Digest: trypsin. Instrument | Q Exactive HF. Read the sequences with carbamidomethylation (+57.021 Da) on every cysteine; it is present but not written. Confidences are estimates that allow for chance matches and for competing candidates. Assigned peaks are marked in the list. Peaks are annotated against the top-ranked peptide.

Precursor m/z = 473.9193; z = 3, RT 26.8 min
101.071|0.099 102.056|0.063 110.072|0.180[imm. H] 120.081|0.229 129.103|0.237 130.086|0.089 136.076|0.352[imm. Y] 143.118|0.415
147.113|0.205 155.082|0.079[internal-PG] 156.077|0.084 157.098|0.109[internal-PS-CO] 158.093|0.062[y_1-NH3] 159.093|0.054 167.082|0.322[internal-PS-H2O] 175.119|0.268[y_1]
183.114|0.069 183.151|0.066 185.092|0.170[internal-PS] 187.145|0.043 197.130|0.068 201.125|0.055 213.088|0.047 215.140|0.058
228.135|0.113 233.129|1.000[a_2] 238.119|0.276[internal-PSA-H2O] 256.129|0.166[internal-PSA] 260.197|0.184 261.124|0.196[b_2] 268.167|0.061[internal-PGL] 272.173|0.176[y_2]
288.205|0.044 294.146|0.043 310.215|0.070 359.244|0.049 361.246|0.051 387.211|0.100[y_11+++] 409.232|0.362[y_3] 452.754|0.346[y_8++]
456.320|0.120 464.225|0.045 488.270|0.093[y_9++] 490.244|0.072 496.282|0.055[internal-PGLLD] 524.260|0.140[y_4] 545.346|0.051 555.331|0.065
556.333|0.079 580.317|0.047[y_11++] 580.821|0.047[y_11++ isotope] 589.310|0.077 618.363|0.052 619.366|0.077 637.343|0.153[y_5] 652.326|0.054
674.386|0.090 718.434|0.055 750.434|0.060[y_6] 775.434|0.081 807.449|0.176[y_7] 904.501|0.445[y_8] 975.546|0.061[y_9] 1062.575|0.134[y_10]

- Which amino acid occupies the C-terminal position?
  Arginine, i.e. R.

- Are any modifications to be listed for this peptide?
  No, nothing to report.

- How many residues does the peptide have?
  It has 13 residues.

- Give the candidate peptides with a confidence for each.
  1. PYPSAPGLLDHPR - 0.99